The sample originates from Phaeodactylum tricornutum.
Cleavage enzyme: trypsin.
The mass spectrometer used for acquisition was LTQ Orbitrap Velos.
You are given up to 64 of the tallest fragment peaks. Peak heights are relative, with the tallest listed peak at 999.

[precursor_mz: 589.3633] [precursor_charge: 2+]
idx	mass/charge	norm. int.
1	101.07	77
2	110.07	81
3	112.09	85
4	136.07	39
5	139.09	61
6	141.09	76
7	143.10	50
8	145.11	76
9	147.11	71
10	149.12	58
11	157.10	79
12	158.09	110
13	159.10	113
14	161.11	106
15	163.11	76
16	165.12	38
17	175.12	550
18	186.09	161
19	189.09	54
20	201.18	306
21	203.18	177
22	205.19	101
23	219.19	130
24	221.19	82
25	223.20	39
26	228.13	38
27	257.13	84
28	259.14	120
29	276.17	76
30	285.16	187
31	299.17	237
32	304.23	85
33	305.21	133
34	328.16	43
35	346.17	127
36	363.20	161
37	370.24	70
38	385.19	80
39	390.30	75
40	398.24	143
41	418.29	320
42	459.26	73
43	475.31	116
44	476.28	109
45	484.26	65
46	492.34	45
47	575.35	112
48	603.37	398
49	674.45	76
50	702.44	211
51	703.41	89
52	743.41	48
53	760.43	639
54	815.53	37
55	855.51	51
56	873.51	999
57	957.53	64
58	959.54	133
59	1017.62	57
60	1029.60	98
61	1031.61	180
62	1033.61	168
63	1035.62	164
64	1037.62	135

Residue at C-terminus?
Arginine, written R.

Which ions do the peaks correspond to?
ion	m/z
y7	760.43
y1	175.12
b3	603.37
b1	418.29
b4	702.44
internal GQV	285.16
y3	363.20
internal GQVI	398.24
y3-NH3	346.17
y2-NH3	259.14
b2	475.31
y5	575.35
y1-NH3	158.09
y4	476.28
y6	703.41
imm(R-NH3)	112.09
imm(Q)	101.07
a4	674.45
y2	276.17
a1	390.30
y4-NH3	459.26
y7-NH3	743.41
b5	815.53

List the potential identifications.
[iTRAQ8plex]-LGQVISTR (confidence 99%)

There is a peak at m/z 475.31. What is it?
What appears at m/z 475.31 is b2, namely the first 2 residues (LG), charge 1+.

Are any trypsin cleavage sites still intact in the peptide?
The peptide contains none.